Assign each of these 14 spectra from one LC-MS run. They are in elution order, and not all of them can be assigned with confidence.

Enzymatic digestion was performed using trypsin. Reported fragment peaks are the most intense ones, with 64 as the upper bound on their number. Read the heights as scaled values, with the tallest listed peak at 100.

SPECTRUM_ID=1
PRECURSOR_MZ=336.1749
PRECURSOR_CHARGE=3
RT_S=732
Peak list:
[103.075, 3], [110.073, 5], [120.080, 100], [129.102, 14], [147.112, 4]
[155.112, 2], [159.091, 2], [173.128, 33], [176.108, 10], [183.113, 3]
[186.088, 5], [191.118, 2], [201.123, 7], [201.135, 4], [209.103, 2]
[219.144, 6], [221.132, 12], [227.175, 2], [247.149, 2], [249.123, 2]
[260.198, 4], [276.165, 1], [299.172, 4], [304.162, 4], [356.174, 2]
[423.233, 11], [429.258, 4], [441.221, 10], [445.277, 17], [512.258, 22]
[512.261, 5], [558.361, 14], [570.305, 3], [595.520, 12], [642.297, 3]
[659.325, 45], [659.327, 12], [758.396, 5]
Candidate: FTVFAHER (prob. 0.99)
Bond coverage: 5 of 7
Labelled peaks: 110.073 -> imm. H | 120.080 -> imm. F | 173.128 -> int(TV-CO) | 183.113 -> int(TV-H2O) | 201.123 -> int(TV) | 209.103 -> int(AH) | 249.123 -> b2 | 304.162 -> y2 | 356.174 -> int(FAH) | 441.221 -> y3 | 512.258 -> y4 | 642.297 -> y5-NH3 | 659.325 -> y5 | 758.396 -> y6

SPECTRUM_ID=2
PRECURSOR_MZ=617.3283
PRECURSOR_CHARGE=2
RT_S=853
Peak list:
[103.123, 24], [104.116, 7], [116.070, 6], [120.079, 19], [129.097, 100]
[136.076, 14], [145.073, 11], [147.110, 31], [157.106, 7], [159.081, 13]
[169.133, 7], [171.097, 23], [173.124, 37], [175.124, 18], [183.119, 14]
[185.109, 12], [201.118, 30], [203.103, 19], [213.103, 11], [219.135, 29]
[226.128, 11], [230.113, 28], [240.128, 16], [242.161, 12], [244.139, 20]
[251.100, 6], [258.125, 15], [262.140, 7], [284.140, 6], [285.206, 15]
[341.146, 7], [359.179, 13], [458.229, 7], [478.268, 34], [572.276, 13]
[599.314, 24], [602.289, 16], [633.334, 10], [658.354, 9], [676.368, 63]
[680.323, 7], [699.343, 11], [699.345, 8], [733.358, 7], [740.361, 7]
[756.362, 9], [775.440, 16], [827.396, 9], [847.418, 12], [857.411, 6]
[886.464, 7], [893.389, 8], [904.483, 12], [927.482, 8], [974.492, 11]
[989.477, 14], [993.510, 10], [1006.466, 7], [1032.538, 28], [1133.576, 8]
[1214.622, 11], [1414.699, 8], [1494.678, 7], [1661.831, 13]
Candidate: VTGAEVPTPYAK selected as M+1 (prob. 0.99)
Bond coverage: 7 of 11
Labelled peaks: 136.076 -> imm. Y | 147.110 -> y1 | 230.113 -> int(TGA) | 458.229 -> b5 | 478.268 -> y4 | 658.354 -> y6-H2O | 676.368 -> y6 | 775.440 -> y7 | 886.464 -> y8-H2O | 904.483 -> y8 | 1032.538 -> y10 | 1133.576 -> y11

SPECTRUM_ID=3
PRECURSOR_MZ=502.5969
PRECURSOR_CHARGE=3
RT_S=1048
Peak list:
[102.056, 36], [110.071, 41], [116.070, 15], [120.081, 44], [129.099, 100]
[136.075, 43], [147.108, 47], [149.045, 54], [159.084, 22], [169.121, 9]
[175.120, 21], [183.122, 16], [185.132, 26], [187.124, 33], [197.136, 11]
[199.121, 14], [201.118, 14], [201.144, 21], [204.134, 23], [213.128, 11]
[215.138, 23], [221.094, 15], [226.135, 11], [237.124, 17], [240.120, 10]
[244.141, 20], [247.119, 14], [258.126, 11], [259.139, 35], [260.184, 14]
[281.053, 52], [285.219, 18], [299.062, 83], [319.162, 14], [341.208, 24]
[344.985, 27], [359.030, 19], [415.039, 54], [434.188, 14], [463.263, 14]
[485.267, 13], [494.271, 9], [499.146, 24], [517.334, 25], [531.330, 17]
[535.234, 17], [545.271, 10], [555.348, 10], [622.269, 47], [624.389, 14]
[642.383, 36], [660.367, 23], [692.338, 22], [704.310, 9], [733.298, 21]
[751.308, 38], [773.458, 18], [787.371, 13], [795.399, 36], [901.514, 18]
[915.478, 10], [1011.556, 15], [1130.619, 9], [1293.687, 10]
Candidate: KELIASIESTDN(+0.98)GK (prob. 0.90)
Bond coverage: 8 of 13
Labelled peaks: 102.056 -> imm. E | 204.134 -> y2 | 319.162 -> y3 | 434.188 -> y4 | 535.234 -> y5 | 555.348 -> b5 | 622.269 -> y6 | 642.383 -> b6 | 733.298 -> y7-H2O | 751.308 -> y7

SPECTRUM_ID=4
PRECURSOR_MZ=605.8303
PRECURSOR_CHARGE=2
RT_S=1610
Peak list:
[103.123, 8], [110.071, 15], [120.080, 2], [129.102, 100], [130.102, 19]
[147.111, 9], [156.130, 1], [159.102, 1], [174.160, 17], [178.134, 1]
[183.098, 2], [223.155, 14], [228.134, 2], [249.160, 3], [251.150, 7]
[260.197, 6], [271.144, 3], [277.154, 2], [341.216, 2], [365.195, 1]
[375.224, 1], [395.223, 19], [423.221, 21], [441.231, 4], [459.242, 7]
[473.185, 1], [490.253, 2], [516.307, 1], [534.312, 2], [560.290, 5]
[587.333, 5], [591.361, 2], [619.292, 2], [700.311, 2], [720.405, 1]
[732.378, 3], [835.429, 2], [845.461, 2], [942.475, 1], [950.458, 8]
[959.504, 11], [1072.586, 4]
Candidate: HINLLEDDIK selected as M+1 (prob. 0.99)
Bond coverage: 9 of 9
Labelled peaks: 110.071 -> imm. H | 129.102 -> y1-H2O | 147.111 -> y1 | 223.155 -> a2 | 251.150 -> b2 | 260.197 -> y2 | 341.216 -> int(INL) | 365.195 -> b3 | 375.224 -> y3 | 473.185 -> int(LEDD) | 490.253 -> y4 | 591.361 -> b5 | 619.292 -> y5 | 720.405 -> b6 | 732.378 -> y6 | 835.429 -> b7 | 845.461 -> y7 | 942.475 -> y8-NH3 | 950.458 -> b8 | 959.504 -> y8 | 1072.586 -> y9

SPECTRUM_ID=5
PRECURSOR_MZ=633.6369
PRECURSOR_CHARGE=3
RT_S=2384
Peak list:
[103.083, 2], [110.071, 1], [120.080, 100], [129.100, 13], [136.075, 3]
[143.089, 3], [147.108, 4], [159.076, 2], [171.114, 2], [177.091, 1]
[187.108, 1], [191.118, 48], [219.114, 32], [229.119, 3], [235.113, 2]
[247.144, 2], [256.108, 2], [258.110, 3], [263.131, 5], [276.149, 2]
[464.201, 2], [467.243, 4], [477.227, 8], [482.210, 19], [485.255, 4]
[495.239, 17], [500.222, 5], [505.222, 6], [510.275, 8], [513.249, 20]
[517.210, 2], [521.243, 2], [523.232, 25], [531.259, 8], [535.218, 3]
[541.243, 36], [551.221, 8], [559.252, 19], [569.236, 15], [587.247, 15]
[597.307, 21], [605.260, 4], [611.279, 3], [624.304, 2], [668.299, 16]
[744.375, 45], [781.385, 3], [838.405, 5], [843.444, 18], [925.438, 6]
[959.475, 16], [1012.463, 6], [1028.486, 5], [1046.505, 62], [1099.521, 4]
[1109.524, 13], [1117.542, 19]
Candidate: EVVDFQAPSSGLGDYTGR selected as M+1 (prob. 0.90)
Bond coverage: 8 of 17
Labelled peaks: 120.080 -> imm. F | 136.075 -> imm. Y | 229.119 -> b2 | 611.279 -> y5 | 668.299 -> y6 | 781.385 -> y7 | 838.405 -> y8 | 925.438 -> y9 | 1012.463 -> y10 | 1109.524 -> y11

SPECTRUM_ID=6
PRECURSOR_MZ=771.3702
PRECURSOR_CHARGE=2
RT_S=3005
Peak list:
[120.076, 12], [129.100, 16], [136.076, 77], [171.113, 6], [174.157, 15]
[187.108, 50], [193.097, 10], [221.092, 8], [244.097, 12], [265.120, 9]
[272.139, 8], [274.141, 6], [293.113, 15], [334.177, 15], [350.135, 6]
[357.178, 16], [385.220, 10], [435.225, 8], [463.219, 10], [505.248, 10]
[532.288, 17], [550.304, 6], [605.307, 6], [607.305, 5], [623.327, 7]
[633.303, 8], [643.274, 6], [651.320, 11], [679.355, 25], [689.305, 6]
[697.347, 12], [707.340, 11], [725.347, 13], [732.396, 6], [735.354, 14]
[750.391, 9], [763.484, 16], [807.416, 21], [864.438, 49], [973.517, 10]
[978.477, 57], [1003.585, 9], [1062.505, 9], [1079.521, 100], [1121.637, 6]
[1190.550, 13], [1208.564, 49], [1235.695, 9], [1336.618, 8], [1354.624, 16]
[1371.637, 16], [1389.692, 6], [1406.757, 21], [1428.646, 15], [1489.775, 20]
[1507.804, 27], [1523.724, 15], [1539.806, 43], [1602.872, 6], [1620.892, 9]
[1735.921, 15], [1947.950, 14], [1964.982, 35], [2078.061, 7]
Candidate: LGYETNGGAFFLD(-18.01)R (prob. 0.85); alternatively other (prob. 0.15)
Bond coverage: 12 of 13
Labelled peaks: 136.076 -> imm. Y | 171.113 -> b2 | 193.097 -> int(GY-CO) | 221.092 -> int(GY) | 265.120 -> int(YE-CO) | 272.139 -> y2 | 293.113 -> int(YE) | 334.177 -> b3 | 350.135 -> int(GYE) | 385.220 -> y3 | 435.225 -> a4 | 463.219 -> b4 | 505.248 -> int(FFLD(-18.01)) | 532.288 -> y4 | 679.355 -> y5 | 750.391 -> y6 | 807.416 -> y7 | 864.438 -> y8 | 978.477 -> y9 | 1062.505 -> y10-NH3 | 1079.521 -> y10 | 1190.550 -> y11-H2O | 1208.564 -> y11 | 1354.624 -> y12-NH3 | 1371.637 -> y12 | 1428.646 -> y13

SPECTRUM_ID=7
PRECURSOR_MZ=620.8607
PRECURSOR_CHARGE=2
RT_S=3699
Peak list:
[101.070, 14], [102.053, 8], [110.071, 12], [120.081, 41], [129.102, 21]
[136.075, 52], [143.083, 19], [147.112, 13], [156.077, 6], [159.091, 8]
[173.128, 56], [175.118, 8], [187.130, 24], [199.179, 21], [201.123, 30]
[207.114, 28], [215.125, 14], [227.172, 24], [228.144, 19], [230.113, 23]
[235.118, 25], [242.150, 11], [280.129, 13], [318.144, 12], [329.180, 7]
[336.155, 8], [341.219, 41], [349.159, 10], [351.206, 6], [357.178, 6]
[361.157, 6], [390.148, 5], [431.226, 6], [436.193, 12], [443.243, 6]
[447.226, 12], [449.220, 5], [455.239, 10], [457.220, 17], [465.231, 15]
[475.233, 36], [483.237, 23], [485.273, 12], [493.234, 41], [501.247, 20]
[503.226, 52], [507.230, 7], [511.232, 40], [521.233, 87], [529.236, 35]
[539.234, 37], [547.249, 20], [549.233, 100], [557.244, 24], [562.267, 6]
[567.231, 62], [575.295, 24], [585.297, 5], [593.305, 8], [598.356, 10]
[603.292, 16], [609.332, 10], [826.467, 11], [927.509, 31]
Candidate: SIITDLLGSPPK (prob. 0.90)
Bond coverage: 7 of 11
Labelled peaks: 129.102 -> y1-H2O | 147.112 -> y1 | 173.128 -> a2 | 201.123 -> b2 | 341.219 -> y3 | 485.273 -> y5 | 598.356 -> y6 | 826.467 -> y8 | 927.509 -> y9

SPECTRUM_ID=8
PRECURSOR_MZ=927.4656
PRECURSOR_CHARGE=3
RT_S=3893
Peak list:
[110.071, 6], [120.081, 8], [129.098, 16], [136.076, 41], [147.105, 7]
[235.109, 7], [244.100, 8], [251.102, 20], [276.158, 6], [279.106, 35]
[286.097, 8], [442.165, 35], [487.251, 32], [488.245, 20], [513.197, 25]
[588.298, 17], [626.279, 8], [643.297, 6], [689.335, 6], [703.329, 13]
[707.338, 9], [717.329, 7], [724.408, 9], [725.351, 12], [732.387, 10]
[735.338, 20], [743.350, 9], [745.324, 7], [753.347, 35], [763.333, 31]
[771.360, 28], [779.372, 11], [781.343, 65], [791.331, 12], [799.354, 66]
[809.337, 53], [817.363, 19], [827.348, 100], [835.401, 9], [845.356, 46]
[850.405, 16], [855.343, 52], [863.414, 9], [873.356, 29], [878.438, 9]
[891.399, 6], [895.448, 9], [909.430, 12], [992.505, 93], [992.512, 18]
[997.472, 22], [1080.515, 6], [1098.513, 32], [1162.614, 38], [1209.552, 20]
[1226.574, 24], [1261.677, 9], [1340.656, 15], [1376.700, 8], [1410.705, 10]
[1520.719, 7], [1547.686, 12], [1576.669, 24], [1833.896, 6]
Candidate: DSTPLETNSSIQQDVGLPYEDLLSR selected as M+3 (prob. 0.80); alternatively other (prob. 0.20)
Labelled peaks: 136.076 -> imm. Y | 488.245 -> y8-NH3^2 | 643.297 -> b6 | 732.387 -> y6 | 878.438 -> y7-NH3 | 895.448 -> y7 | 992.505 -> y8 | 1162.614 -> y10 | 1261.677 -> y11 | 1376.700 -> y12

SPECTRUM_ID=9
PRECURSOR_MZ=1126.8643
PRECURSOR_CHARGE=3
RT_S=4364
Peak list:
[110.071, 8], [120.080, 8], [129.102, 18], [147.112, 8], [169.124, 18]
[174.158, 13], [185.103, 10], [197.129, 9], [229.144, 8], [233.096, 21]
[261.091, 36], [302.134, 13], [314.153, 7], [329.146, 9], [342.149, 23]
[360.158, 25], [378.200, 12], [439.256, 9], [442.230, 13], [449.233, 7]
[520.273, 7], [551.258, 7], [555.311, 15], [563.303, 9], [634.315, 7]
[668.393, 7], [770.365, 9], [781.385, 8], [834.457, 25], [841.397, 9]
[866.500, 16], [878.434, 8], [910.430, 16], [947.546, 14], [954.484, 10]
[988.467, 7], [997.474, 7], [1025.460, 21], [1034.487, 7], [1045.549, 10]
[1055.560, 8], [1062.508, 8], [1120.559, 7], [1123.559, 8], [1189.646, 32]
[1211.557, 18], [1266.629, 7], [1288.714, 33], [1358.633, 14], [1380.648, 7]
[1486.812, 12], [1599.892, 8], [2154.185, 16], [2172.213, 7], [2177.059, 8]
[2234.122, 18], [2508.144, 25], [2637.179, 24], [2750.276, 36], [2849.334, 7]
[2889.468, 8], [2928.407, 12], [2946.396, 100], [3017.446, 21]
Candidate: EMVAPVLESEDALYDKIDFSVDEFNAASGSK selected as M+2 (prob. 0.99)
Bond coverage: 18 of 30
Labelled peaks: 120.080 -> imm. F | 129.102 -> y1-H2O | 147.112 -> y1 | 197.129 -> int(PV) | 233.096 -> a2 | 261.091 -> b2 | 302.134 -> int(SVD) | 342.149 -> b3-H2O | 360.158 -> b3 | 378.200 -> y4 | 439.256 -> int(PVLE) | 449.233 -> y5 | 520.273 -> y6 | 634.315 -> y7 | 781.385 -> y8 | 910.430 -> y9 | 988.467 -> y18-NH3^2 | 1025.460 -> y10 | 1211.557 -> y12 | 1358.633 -> y13 | 2177.059 -> y20 | 2508.144 -> y23 | 2637.179 -> y24 | 2750.276 -> y25 | 2849.334 -> y26 | 2928.407 -> b26 | 2946.396 -> y27 | 3017.446 -> y28

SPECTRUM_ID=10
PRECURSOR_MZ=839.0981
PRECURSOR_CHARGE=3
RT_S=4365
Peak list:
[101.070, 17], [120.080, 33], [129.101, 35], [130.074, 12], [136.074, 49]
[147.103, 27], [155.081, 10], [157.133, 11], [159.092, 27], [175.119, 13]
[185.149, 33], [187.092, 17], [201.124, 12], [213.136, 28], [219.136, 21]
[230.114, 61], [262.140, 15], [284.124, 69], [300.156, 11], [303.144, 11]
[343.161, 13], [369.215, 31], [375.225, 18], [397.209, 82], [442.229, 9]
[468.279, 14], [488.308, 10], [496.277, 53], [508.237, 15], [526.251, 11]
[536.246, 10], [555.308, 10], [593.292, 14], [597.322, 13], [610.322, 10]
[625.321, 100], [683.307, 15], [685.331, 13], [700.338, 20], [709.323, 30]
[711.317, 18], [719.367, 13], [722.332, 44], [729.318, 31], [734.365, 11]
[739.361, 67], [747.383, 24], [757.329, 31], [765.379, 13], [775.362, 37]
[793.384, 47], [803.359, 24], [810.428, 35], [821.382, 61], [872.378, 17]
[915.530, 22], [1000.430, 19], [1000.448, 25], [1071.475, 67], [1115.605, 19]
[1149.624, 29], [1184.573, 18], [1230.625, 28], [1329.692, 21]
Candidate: VEHVEDYQAIVDAEWQIILDK selected as M+2 (prob. 0.90)
Bond coverage: 11 of 20
Labelled peaks: 101.070 -> imm. Q | 129.101 -> y1-H2O | 136.074 -> imm. Y | 159.092 -> imm. W | 201.124 -> a2 | 262.140 -> y2 | 375.225 -> y3 | 488.308 -> y4 | 536.246 -> b9^2 | 709.323 -> b6 | 872.378 -> b7 | 915.530 -> y7 | 1000.430 -> b8 | 1071.475 -> b9 | 1115.605 -> y9 | 1184.573 -> b10 | 1230.625 -> y10 | 1329.692 -> y11

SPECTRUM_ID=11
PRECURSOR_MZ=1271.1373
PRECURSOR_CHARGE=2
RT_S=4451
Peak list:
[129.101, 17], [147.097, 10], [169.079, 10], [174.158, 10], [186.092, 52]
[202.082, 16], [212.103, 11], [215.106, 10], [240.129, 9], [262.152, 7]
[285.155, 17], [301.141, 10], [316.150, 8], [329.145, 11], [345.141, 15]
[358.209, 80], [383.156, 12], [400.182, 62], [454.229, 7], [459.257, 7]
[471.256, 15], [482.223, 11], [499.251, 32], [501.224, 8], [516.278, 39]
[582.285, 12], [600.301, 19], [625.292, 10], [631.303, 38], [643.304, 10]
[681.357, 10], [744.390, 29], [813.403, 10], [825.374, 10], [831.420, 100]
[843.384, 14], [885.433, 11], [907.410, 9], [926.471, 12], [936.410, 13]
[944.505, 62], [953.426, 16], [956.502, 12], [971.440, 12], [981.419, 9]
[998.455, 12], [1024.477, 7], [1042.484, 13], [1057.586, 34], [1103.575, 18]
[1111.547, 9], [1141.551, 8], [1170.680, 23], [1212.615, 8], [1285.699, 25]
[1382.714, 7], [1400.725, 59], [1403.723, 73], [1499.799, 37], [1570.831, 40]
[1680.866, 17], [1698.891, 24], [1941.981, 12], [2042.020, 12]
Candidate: ANVDVTN(+0.98)QQAVDDLLLSLDGTPNK (prob. 0.70); alternatively ANVDVTNQ(+0.98)QAVDDLLLSLDGTPNK (prob. 0.30)
Labelled peaks (first sequence): 129.101 -> y1-H2O | 212.103 -> int(PN) | 285.155 -> b3 | 316.150 -> int(DVT) | 329.145 -> int(NVD) | 345.141 -> int(TN(+0.98)Q) | 358.209 -> y3 | 383.156 -> b4-NH3 | 400.182 -> b4 | 459.257 -> y4 | 471.256 -> a5 | 482.223 -> b5-NH3 | 499.251 -> b5 | 516.278 -> y5 | 582.285 -> b6-H2O | 600.301 -> b6 | 631.303 -> y6 | 744.390 -> y7 | 813.403 -> y8-H2O | 825.374 -> b8-H2O | 831.420 -> y8 | 843.384 -> b8 | 944.505 -> y9 | 953.426 -> b9-H2O | 971.440 -> b9 | 1024.477 -> b10-H2O | 1042.484 -> b10 | 1057.586 -> y10 | 1141.551 -> b11 | 1170.680 -> y11 | 1285.699 -> y12 | 1382.714 -> y13-H2O | 1400.725 -> y13 | 1499.799 -> y14 | 1570.831 -> y15 | 1680.866 -> y16-H2O | 1698.891 -> y16 | 1941.981 -> y18

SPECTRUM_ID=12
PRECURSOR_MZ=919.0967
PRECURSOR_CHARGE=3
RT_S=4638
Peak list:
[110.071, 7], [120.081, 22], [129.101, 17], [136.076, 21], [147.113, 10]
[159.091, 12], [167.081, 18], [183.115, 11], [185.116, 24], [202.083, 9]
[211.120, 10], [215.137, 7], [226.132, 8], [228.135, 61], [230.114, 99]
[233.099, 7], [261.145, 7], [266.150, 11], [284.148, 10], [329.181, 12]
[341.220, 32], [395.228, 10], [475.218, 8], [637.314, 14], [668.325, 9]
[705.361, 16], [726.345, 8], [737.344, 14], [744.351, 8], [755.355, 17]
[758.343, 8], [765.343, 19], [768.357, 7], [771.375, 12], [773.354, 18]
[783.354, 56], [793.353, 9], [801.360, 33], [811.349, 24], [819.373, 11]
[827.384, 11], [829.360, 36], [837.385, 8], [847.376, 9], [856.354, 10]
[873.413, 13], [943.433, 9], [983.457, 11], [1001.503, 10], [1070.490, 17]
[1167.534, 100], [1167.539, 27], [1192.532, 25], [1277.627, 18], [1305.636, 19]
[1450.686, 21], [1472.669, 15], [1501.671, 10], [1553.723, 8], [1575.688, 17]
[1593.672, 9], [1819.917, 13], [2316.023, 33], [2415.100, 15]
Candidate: INIVWEDDANLPSVPSYDYFTFK and a sodium ion in place of a proton (+21.982 Da), position not fixed by the fragments (prob. 0.90)
Labelled peaks: 120.081 -> imm. F | 129.101 -> y1-H2O | 136.076 -> imm. Y | 147.113 -> y1 | 159.091 -> imm. W | 228.135 -> b2 | 341.220 -> b3 | 395.228 -> y3 | 668.325 -> y11-H2O^2 | 705.361 -> y5 | 943.433 -> y16^2 | 983.457 -> y7 | 1070.490 -> y8 | 1167.534 -> y9 | 1192.532 -> b10 | 1450.686 -> y12 | 1472.669 -> b13-NH3 | 2316.023 -> y19 | 2415.100 -> y20

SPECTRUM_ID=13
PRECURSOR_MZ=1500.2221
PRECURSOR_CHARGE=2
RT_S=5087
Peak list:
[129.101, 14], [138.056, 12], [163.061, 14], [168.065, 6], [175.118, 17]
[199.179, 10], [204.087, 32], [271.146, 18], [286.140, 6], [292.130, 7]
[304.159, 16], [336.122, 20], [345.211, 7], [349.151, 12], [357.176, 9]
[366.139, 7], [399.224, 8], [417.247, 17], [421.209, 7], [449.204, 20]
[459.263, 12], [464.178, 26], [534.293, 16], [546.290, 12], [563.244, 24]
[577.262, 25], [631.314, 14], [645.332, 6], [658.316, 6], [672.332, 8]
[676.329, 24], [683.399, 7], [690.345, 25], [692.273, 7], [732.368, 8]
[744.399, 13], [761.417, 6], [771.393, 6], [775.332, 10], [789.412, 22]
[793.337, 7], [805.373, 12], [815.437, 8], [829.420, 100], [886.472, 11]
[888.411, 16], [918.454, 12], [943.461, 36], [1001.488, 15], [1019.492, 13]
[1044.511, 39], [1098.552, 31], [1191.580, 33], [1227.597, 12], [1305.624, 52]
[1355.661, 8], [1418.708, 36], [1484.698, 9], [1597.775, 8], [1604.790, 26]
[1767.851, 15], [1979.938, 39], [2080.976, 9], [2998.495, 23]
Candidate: IIDGYQVETPDYWLNFTNPWEIER selected as M+1 (prob. 0.99)
Bond coverage: 18 of 23
Labelled peaks: 175.118 -> y1 | 199.179 -> a2 | 286.140 -> int(IDG) | 292.130 -> int(YQ) | 304.159 -> y2 | 349.151 -> int(GYQ) | 357.176 -> int(QVE) | 399.224 -> b4 | 417.247 -> y3 | 449.204 -> int(IDGY) | 464.178 -> int(DGYQ) | 546.290 -> y4 | 672.332 -> b6-H2O | 690.345 -> b6 | 732.368 -> y5 | 761.417 -> a7 | 789.412 -> b7 | 829.420 -> y6 | 918.454 -> b8 | 943.461 -> y7 | 1001.488 -> b9-H2O | 1019.492 -> b9 | 1044.511 -> y8 | 1098.552 -> b10-H2O | 1191.580 -> y9 | 1305.624 -> y10 | 1418.708 -> y11 | 1604.790 -> y12 | 1767.851 -> y13 | 1979.938 -> y15 | 2080.976 -> y16

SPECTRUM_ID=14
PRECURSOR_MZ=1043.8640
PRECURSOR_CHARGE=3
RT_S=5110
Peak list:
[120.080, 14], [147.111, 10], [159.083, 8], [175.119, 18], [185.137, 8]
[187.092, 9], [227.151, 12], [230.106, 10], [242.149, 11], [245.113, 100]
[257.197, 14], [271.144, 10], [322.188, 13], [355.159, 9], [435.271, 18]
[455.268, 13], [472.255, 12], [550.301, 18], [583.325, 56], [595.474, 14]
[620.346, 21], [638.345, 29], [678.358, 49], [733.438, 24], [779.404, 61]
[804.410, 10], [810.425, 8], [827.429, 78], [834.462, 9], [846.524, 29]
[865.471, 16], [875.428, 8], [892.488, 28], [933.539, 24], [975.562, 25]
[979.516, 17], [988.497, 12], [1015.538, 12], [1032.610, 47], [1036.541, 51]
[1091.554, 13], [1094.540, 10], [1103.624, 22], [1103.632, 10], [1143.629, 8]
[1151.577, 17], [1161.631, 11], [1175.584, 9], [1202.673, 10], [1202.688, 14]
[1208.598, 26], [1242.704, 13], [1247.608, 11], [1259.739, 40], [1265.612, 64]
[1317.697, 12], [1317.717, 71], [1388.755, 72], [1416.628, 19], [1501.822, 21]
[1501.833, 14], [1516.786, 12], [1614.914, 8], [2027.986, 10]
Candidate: not identified